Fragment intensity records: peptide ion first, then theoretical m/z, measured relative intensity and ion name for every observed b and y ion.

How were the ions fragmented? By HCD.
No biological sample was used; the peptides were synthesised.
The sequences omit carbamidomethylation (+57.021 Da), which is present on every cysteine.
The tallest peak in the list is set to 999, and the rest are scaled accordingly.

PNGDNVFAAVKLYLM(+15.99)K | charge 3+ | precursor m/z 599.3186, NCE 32
147.113: I = 294 "y1"
212.103: I = 282 "b2"
294.148: I = 141 "y2"
407.232: I = 108 "y3"
455.775: I = 66 "y7 2+"
491.294: I = 45 "y8 2+"
498.194: I = 106 "b5"
526.812: I = 49 "y9 2+"
570.296: I = 188 "y4"
597.263: I = 238 "b6"
600.346: I = 999 "y10 2+"
613.830: I = 51 "b12 2+"
683.380: I = 199 "y5"
764.416: I = 81 "y13 2+"
792.926: I = 251 "y14 2+"
811.475: I = 230 "y6"
815.368: I = 97 "b8"
849.948: I = 454 "y15 2+"
886.405: I = 75 "b9"
910.543: I = 98 "y7"
981.580: I = 115 "y8"
985.474: I = 63 "b10"
1052.617: I = 120 "y9"
1199.686: I = 125 "y10"

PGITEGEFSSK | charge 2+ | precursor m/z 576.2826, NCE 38
147.113: I = 258 "y1"
155.081: I = 999 "b2"
234.145: I = 169 "y2"
268.166: I = 163 "b3"
321.177: I = 265 "y3"
369.213: I = 33 "b4"
468.245: I = 265 "y4"
498.256: I = 24 "b5"
597.288: I = 46 "y5"
654.309: I = 234 "y6"
684.320: I = 35 "b7"
783.352: I = 154 "y7"
884.400: I = 328 "y8"
997.484: I = 62 "y9"
1054.505: I = 180 "y10"

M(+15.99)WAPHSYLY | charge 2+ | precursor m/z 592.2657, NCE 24
182.081: I = 879 "y1"
295.165: I = 341 "y2"
320.139: I = 15 "b5 2+"
334.122: I = 389 "b2"
363.655: I = 62 "b6 2+"
405.159: I = 307 "b3"
425.708: I = 6 "y7 2+"
445.187: I = 620 "b7 2+"
458.229: I = 24 "y3"
501.729: I = 999 "b8 2+"
545.261: I = 24 "y4"
639.271: I = 77 "b5"
682.320: I = 72 "y5"
726.303: I = 70 "b6"
779.372: I = 386 "y6"
850.409: I = 459 "y7"
889.366: I = 379 "b7"
1002.450: I = 615 "b8"
1036.489: I = 78 "y8"

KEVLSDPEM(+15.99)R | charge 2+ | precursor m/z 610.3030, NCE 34
175.119: I = 138 "y1"
258.145: I = 253 "b2"
322.154: I = 144 "y2"
357.213: I = 292 "b3"
385.208: I = 6 "b7 2+"
432.200: I = 9 "y7 2+"
449.729: I = 3 "b8 2+"
451.197: I = 5 "y3"
470.297: I = 148 "b4"
548.250: I = 999 "y4"
557.329: I = 38 "b5"
663.277: I = 73 "y5"
672.356: I = 252 "b6"
750.309: I = 291 "y6"
863.393: I = 228 "y7"
898.452: I = 329 "b8"
962.461: I = 308 "y8"
1091.504: I = 136 "y9"